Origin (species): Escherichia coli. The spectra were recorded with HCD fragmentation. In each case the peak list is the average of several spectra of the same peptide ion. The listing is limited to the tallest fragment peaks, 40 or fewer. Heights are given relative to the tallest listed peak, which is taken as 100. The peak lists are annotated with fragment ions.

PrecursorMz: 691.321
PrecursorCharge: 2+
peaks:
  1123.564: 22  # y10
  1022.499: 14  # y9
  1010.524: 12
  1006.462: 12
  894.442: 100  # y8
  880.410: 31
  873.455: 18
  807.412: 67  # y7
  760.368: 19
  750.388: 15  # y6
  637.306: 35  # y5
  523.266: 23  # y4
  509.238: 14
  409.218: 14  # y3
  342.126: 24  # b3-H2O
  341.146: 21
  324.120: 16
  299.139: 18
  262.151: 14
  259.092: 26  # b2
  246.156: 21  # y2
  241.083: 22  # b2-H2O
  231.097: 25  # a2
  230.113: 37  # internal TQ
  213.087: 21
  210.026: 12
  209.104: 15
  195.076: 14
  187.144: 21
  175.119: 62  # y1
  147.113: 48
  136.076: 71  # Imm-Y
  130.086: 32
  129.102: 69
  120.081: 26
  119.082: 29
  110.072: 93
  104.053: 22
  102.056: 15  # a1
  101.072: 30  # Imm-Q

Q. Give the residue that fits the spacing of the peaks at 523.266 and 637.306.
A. A difference of 114.040 is observed; it matches asparagine (N), residue mass 114.043.

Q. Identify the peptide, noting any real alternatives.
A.
  EETQSGLNNYAR, probability 0.99

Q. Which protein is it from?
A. Glucosidase YgjK (ygjK, P42592), residues 488 to 499.

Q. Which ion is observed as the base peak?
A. It is y8 at m/z 894.442: the last 8 residues (SGLNNYAR), charge 1+.